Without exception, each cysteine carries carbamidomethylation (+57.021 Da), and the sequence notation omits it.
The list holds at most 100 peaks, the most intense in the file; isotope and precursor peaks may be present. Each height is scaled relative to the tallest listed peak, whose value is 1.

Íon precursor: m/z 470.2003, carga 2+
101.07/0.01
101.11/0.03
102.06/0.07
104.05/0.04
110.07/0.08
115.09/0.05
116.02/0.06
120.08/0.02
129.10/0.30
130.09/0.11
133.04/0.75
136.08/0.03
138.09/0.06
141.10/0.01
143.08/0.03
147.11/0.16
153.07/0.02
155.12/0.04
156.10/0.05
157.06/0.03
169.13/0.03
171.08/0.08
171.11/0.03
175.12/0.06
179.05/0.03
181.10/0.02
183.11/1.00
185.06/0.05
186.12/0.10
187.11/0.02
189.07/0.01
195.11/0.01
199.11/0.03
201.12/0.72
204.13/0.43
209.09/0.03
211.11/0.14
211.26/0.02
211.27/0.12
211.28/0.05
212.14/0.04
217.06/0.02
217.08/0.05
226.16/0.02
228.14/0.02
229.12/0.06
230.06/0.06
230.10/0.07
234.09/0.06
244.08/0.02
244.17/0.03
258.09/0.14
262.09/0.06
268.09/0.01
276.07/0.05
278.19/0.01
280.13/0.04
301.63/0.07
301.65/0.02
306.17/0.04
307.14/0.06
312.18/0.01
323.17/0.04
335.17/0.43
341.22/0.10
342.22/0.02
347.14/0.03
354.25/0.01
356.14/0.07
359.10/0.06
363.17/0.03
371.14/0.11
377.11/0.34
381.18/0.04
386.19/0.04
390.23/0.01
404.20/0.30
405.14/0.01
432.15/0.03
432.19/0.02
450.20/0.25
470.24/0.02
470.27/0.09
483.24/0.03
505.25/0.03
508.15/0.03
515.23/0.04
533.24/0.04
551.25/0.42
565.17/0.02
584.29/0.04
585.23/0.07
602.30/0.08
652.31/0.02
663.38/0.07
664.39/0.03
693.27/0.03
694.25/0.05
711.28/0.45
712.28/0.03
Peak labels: 147.11: y_1 +K | 204.13: y_2 +G | 335.17: y_3 +M | 450.20: y_4 +D | 551.25: y_5 +T | 711.28: y_6 +C | 356.14: y_6^2+ | 229.12: b_2 +EV | 129.10: y_1-H2O | 130.09: y_1-NH3 | 186.12: y_2-H2O | 187.11: y_2-NH3 | 432.19: y_4-H2O | 533.24: y_5-H2O | 693.27: y_6-H2O | 694.25: y_6-NH3 | 347.14: y_6-H2O^2+ | 211.11: b_2-H2O | 371.14: b_3-H2O | 102.06: a_1 | 201.12: a_2 | 359.10: CTD-H2O internal | 377.11: CTD internal | 405.14: TDMG internal | 508.15: CTDM internal | 101.11: immonium K | 104.05: immonium M | 133.04: immonium C(cam) | 712.28: y_6 iso1
Putative peptide: EVCTDMGK
Posterior probability: 0.99
Formula: C36H62N10O15S2
Theoretical neutral mass: 938.3838 Da
Matched intensity: 56%
Bond coverage: 6 of 7
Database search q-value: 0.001
Another precursor seems to contribute: KKPCPPVPTPCK (3+, m/z 470.25): 307.14: y_2 | 354.25: b_3 | 404.20: y_3 | 505.25: y_4 | 602.30: y_5

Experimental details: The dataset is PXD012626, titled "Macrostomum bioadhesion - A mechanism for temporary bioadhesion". The biological source of the sample is Macrostomum lignano. Sample details: strain: DV1; material: tail tissue; extract: deglycosylated. Proteins were cut into peptides with trypsin. The mass spectrometer used was Q Exactive, with HCD as the fragmentation method.